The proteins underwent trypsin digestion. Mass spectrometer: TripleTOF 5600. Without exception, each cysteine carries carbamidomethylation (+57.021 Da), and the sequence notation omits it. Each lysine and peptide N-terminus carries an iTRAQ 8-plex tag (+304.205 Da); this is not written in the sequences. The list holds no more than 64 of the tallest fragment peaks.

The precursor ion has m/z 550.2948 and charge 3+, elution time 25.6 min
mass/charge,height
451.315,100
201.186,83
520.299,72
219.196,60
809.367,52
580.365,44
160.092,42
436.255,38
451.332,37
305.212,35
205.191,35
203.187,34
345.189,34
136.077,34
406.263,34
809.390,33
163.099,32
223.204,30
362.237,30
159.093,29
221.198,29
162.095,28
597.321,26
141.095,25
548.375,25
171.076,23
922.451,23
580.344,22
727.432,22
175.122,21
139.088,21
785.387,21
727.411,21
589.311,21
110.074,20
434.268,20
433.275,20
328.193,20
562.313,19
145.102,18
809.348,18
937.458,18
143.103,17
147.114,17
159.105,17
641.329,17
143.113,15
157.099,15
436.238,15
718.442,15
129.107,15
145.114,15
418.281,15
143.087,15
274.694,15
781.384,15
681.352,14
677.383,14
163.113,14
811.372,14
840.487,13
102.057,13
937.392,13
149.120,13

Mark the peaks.
  451.315 y1
  580.365 y2
  727.432 y3
  406.263 b1
  520.299 b2
  809.367 b4
  922.451 b5
  305.212 whole tag

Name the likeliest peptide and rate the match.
{"TNCELFEK": 0.99}

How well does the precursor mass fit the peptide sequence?
The theoretical m/z is 550.2990, which gives an error of -7.6 ppm.